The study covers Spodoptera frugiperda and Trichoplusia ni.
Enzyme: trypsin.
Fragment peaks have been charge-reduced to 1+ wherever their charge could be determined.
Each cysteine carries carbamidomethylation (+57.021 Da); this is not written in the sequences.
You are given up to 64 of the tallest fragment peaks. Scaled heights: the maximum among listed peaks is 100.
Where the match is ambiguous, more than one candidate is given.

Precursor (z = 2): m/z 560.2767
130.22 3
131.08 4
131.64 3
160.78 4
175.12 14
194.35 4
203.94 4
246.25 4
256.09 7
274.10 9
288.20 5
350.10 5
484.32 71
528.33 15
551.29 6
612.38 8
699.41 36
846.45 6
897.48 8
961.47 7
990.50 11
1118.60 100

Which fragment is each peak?
- y_1, 175.12
- y_2, 288.20
- y_4, 484.32
- y_5, 612.38
- y_6, 699.41
- y_7, 846.45
- y_8, 961.47
- b_3, 274.10
- y_8-64, 897.48
- b_3-18, 256.09
- a_2, 131.08
- int SDM[Oxidation], 350.10

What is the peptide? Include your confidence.
- ASDM[Oxidation]SQPVIR (prob. 0.99)

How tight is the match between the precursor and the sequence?
With a calculated m/z of 560.2768, the error comes to -0.1 ppm.

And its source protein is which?
Small ribosomal subunit protein mS29 (LOC113496668, A0A7E5VUE2, Trichoplusia ni), residues 85 to 94.

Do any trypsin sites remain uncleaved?
Zero missed sites.